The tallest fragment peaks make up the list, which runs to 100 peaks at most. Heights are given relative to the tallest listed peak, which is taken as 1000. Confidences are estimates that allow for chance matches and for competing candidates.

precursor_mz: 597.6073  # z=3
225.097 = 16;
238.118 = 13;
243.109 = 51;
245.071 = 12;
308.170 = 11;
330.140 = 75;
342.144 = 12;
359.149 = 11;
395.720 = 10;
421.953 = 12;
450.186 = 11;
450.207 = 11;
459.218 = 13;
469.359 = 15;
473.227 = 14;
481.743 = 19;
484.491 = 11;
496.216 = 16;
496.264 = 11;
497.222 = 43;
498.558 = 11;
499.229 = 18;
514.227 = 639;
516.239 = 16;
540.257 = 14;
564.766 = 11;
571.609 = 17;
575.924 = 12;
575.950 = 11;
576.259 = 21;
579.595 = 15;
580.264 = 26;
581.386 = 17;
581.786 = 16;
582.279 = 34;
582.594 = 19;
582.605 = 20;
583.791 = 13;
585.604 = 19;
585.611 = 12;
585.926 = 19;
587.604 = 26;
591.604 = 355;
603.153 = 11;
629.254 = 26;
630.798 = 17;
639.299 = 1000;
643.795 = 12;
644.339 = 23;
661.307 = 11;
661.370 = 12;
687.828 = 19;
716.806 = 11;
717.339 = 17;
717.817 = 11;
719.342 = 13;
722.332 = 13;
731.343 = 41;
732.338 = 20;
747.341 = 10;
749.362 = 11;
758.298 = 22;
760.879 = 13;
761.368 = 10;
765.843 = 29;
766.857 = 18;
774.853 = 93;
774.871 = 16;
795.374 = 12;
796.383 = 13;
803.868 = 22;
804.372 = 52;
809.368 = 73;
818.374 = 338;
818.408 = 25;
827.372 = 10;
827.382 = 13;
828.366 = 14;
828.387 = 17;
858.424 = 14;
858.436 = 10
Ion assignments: {"y(2)-H2O": 225.097, "y(2)": 243.109, "y(3)": 330.140, "b(8)-NH3++": 473.227, "b(8)++": 481.743, "y(5)-H2O": 496.216, "b(4)-NH3": 496.264, "y(5)": 514.227, "b(10)++": 581.786, "parent-H2O+++": 591.604, "y(6)": 629.254, "b(11)++": 639.299, "b(12)++": 687.828, "y(13)++": 717.817, "b(13)-H2O++": 722.332, "b(13)++": 731.343, "y(7)": 758.298, "b(14)-H2O++": 765.843, "b(14)++": 774.853, "b(15)-H2O++": 809.368, "b(15)++": 818.374, "b(7)-NH3": 858.424}
Ranked matches: {"ARERFSQSAEDPSSSH": "99%"}
PTMs: none; Precursor mass error: +1.2 ppm; Bonds covered: 9 of 15; From protein: Seminal vesicle secretory protein 5 (Svs5, P30933); Position in protein: 22-37; Protein's organism: Mus musculus; Observed mass: 1789.800 Da; Order taken from the database: A1-E3, R4-S8

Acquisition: organism=Mus musculus. The sample: material: muscle; extract: endogenous peptide extract. Protease digestion: not performed. Instrument = timsTOF HT.